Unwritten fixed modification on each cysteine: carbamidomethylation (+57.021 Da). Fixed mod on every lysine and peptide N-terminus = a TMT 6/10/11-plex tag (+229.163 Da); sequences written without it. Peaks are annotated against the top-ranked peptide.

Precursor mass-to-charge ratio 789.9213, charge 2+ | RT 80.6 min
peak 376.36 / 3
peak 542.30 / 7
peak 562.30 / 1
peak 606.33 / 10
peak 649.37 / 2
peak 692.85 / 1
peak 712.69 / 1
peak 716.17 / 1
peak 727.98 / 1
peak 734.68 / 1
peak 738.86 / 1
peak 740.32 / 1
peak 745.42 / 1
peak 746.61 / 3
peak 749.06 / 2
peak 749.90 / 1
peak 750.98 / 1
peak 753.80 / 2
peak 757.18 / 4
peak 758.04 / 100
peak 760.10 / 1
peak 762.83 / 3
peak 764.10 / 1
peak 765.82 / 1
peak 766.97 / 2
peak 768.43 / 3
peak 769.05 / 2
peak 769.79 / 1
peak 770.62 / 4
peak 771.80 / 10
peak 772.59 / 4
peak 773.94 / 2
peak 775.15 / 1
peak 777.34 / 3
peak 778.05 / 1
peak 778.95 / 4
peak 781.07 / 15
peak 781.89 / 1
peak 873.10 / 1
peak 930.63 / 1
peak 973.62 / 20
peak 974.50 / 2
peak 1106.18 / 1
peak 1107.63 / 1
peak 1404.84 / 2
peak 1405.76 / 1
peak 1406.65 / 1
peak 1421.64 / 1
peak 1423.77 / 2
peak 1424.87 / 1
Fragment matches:
* 376.36 = y1+
* 606.33 = b4+
* 777.34 = y4+
* 781.07 = precursor-H2O++
* 973.62 = y6+
* 974.50 = y6+ isotope
Peptide: GM[Oxidation]GDPVQSWK
Reliability: near certain, 99%
Next best: none
Modified residues: oxidation on M2
Chemical formula: C64[13C]8H113N15[15N]2O20S
Calculated mass: 1577.8278 Da
Precursor mass error: +0.2 ppm
Intensity explained: 22%
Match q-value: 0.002
Taxon: Homo sapiens
Stretches of unproven order: G1-D4, P5-V6, Q7-W9

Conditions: Sample species: Homo sapiens. Proteins were subjected to digestion with trypsin. Spectra were recorded on Orbitrap Fusion Lumos using CID fragmentation. Low-resolution MS/MS; allow 0.5 m/z on fragment masses.